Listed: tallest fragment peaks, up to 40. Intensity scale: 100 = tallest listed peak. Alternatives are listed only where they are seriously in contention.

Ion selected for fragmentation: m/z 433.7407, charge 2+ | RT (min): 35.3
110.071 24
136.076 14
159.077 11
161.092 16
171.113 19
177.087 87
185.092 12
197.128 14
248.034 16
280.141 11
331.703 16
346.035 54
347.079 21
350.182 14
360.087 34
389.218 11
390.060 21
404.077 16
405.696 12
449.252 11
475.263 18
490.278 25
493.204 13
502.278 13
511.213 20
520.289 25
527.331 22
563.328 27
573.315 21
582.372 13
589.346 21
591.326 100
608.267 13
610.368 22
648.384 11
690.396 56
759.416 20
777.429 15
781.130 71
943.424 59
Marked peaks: 177.087 is y2; 449.252 is b4; 520.289 is b5; 591.326 is b6; 690.396 is b7; 777.429 is b8; 389.218 is b8 2+; 159.077 is y2-H2O; 502.278 is b5-H2O; 573.315 is b6-H2O; 759.416 is b8-H2O; 171.113 is a2; 563.328 is a6; 280.141 is int. HAA; 490.278 is int. PLHAA; 589.346 is int. PLHAAV; 110.071 is imm. H
Rank 1: TPLHAAVSA, probability 99%
Calculated monoisotopic mass: 865.4658 Da
Intensity explained: 49%
Bonds covered: 5 of 8
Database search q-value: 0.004
Protein match: Neurogenic locus notch homolog protein 1 (NOTCH1, P46531)
Location: 1963-1971
Organism: Homo sapiens
Order taken from the database: T1-H4

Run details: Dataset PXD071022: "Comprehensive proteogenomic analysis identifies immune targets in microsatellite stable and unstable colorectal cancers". Material from Homo sapiens was analysed. Recorded for this sample: material: primary tumor tissue (colon); clinical group: colorectal adenocarcinoma; extract: HLA class I peptides (W6/32 immunoprecipitation). Digestion enzyme: none used. Source instrument: Orbitrap Ascend.